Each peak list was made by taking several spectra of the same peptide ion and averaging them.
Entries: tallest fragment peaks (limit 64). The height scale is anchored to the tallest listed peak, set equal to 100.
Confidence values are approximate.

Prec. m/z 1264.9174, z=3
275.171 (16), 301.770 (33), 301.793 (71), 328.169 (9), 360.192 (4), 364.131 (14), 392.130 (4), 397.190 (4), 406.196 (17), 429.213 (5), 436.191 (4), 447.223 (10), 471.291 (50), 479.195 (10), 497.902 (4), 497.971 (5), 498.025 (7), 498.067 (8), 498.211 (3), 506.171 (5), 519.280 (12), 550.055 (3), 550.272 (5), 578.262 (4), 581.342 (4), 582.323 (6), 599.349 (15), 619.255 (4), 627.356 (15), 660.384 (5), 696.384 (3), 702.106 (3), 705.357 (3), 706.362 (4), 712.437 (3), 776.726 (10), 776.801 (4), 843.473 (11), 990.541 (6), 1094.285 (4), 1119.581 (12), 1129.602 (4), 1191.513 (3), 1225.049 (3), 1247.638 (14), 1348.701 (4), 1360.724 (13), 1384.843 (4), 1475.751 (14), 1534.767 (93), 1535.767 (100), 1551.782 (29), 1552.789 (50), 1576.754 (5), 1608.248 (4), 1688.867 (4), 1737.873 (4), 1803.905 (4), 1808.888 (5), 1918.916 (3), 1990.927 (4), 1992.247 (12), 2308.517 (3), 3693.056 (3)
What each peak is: 275.171 y3, 471.291 y5, 599.349 y6, 712.437 y7, 843.473 y8, 990.541 y9, 1119.581 y10, 1247.638 y11, 1360.724 y12, 1475.751 y13, 1688.867 y15, 1918.916 y17, 1608.248 y29^2+, 479.195 b4, 578.262 b5, 582.323 y6-NH3, 364.131 b3-H2O, 550.272 a5, 328.169 internal-MPV, 392.130 internal-PM(ox)M(ox), 506.171 internal-PM(ox)M(ox)N, 619.255 internal-PM(ox)M(ox)NI
First choice: YSMPVPM(ox)M(ox)NIINGGEHADN(deam)NVDIQEFMIQPVGAK
Probability: 0.65
Other contenders: YSMPVPM(ox)M(ox)NIIN(deam)GGEHADNNVDIQEFMIQPVGAK (0.10); YSMPVPM(ox)M(ox)NIINGGEHADNN(deam)VDIQEFMIQPVGAK (0.10)
The fragments leave the site open.
From protein: Enolase (eno, P0A6P9); Protein positions: 144-177; Protein's organism: Escherichia coli

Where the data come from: Species of origin: Escherichia coli. MS/MS fragmentation: HCD.